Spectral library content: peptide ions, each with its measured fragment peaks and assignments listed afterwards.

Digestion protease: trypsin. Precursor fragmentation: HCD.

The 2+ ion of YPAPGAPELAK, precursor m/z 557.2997
[
110.0717[23]
120.0812[17]
129.1028[90] "y1-H2O"
130.0868[36] "y1-NH3"
136.0762[96] "imm. Y"
141.1028[44] "internal-PA-CO"
147.1134[60] "y1"
155.0820[17] "internal-PG"
169.0978[41] "internal-PA"
171.1134[26]
175.1197[40]
181.0976[21]
185.0564[12]
199.1082[20] "internal-PE-CO"
202.0831[14]
218.1508[17] "y2"
226.1194[21] "internal-APG"
227.1023[18] "internal-PE"
230.0781[88]
233.1293[45] "a2"
260.1975[14]
261.1245[58] "b2"
269.1257[20]
300.1567[15]
332.1617[15] "b3"
340.1881[13] "internal-PEL"
372.2252[22]
391.7252[73] "y8 2+"
427.1825[23]
452.2148[12] "internal-PGAPE"
526.2524[25]
539.2964[35]
559.3488[35]
565.3022[13] "internal-PGAPEL"
636.3377[16]
685.3908[29] "y7"
782.4435[100] "y8"
785.4440[45]
817.4440[16]
853.4811[32] "y9"
]
Certainty: 99%

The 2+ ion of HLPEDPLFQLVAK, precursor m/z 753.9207
[
110.0719[42] "imm. H"
120.0814[17] "imm. F"
129.1030[11] "y1-H2O"
136.0765[9]
138.0670[8]
143.1186[9] "internal-VA-CO"
147.1137[6] "y1"
159.0925[4]
171.1134[3] "internal-VA"
175.1200[5]
178.1346[10]
183.1500[4] "internal-LP-CO"
206.1286[4]
211.1446[4] "internal-LP"
215.1401[5]
218.1512[7] "y2"
223.1564[100] "a2"
251.1514[88] "b2"
276.1361[3] "internal-FQ"
342.1316[9] "internal-PED"
486.2732[6] "internal-PLFQ"
552.2689[6] "internal-PEDPL"
558.3665[4] "y5"
592.2700[4] "b5"
599.3557[7] "internal-PLFQL"
698.4302[5] "internal-PLFQLV"
699.4355[17]
705.4254[4] "y6"
802.4126[6] "b7"
812.5117[4]
827.3953[9]
915.5719[22] "y8"
927.5437[5]
940.4811[9]
1030.5924[4] "y9"
1039.5471[7]
1077.5367[4] "b9"
1240.6278[7]
1256.6954[35] "y11"
1339.6909[6]
]
Certainty: 99%